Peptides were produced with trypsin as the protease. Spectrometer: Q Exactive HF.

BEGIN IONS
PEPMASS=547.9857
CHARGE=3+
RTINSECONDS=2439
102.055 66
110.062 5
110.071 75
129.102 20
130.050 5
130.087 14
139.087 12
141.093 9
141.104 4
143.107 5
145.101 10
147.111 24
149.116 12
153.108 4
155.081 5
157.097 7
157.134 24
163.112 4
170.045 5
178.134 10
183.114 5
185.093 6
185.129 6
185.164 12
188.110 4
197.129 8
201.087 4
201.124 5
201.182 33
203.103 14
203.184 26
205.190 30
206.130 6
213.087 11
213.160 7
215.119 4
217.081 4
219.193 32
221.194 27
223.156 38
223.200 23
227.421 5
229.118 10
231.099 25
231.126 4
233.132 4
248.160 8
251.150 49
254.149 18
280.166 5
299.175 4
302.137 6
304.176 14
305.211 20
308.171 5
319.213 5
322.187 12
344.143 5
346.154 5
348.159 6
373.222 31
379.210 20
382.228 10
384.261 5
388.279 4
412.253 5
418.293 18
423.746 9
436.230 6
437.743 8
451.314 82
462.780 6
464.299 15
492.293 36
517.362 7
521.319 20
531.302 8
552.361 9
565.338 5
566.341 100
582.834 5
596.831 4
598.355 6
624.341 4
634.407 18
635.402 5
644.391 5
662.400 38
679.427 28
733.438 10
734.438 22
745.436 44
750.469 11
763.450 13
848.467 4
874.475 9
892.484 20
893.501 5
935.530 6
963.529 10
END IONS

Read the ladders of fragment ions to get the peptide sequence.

The precursor m/z of 547.9857 at charge 3+ translates to a neutral mass of 1640.935 Da.

y ions: C-terminus first, starting mass water plus a proton (19.018):
y1 451.314: +432.296 = K(+304.21)
y2 566.341: +115.027 = D
y3 679.427: +113.086 = L/I
y4 750.469: +71.042 = A
Last y ion to MH+: 891.47 = a stretch that the mass alone does not identify

Reading the b ions from the N-terminus, with a proton (1.007) as the start:
b2 251.150: +250.143 = tentatively H + L/I, order unknown
b3 322.187: +71.037 = A
b4 379.210: +57.023 = G
b5 492.293: +113.083 = L/I
b7 662.400: +170.107 = tentatively A + V, or G + L/I, order unknown
b8 763.450: +101.050 = T
b9 892.484: +129.034 = E
b10 963.529: +71.045 = A
Spacing between the final b ion and MH+ minus water: 660.40 = a stretch that the mass alone does not identify

Sequence with mass gaps: (250.143 Da)AGL(170.107 Da)TEALDK(+304.21). L = Leu or Ile.

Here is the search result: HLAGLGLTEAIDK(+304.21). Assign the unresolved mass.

HL weighs 250.143, for the gap of 250.143.
GL weighs 170.106, for the gap of 170.107.
Calculated mass 1640.940 Da; observed 1640.935 Da.

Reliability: almost certain, 99%
Ions assigned: y_1 = 451.31; y_2 = 566.34; y_3 = 679.43; y_4 = 750.47; b_2 = 251.15; b_3 = 322.19; b_4 = 379.21; b_5 = 492.29; b_7 = 662.40; b_8 = 763.45; b_8²⁺ = 382.23; b_9 = 892.48; b_10 = 963.53; y_4-NH3 = 733.44; b_3-H2O = 304.18; b_6-H2O = 531.30; b_7-H2O = 644.39; b_8-H2O = 745.44; b_8-H2O²⁺ = 373.22; b_9-H2O = 874.48; b_9-H2O²⁺ = 437.74; a_2 = 223.16; a_5 = 464.30; a_7 = 634.41; a_10 = 935.53; int LA-CO = 157.13; int LA = 185.13; int EA = 201.09; int ID-CO = 201.12; int TE-CO = 203.10; int TE-H2O = 213.09; int ID = 229.12; int TE = 231.10; int TEA = 302.14; imm. E = 102.06; imm. H = 110.07; intact tag = 305.21